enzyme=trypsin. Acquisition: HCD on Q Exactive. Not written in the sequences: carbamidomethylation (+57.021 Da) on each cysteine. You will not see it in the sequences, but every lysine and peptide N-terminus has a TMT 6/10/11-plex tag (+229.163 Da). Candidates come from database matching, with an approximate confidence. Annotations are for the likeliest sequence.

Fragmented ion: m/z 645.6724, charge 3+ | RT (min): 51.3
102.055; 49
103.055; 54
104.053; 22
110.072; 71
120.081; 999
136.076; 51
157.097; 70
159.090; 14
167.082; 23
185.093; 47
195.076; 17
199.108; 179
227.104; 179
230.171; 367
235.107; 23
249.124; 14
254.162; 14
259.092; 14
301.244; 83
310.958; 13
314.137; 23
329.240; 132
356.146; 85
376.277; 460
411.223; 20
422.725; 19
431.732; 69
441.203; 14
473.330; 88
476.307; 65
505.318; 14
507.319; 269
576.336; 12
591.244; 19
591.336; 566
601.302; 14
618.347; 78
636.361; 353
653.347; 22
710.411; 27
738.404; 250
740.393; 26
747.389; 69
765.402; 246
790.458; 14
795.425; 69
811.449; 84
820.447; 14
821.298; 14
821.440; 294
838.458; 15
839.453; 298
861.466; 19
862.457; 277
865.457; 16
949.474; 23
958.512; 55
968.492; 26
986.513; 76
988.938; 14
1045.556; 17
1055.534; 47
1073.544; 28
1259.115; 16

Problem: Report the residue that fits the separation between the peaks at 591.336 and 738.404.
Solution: Peak-to-peak difference 147.068; matches phenylalanine (F), residue mass 147.068.

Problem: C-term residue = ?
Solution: Lysine, i.e. K.

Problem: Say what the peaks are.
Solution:
- 376.277: y1
- 507.319: y2
- 254.162: y2 2+
- 636.361: y3
- 765.402: y4
- 862.457: y5
- 431.732: y5 2+
- 329.240: b1
- 476.307: b2
- 591.336: b3
- 738.404: b4
- 839.453: b5
- 986.513: b6
- 1073.544: b7
- 618.347: y3-H2O
- 747.389: y4-H2O
- 422.725: y5-H2O 2+
- 821.440: b5-H2O
- 1055.534: b7-H2O
- 301.244: a1
- 710.411: a4
- 1045.556: a7
- 157.097: internal SP-CO
- 167.082: internal SP-H2O
- 185.093: internal SP
- 199.108: internal PE-CO
- 227.104: internal PE
- 235.107: internal FS
- 249.124: internal FT
- 259.092: internal EE
- 314.137: internal SPE
- 356.146: internal PEE
- 102.055: imm. E
- 104.053: imm. M
- 120.081: imm. F
- 230.171: cleaved tag

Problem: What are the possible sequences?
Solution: VFDFTFSPEEMK, near certain

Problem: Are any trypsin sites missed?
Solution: No, none.

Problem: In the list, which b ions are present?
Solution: b1, b2, b3, b4, b5, b6 and b7.

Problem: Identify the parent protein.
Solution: Aldo-keto reductase family 1 member A1 (AKR1A1, P14550), residues 276 to 287.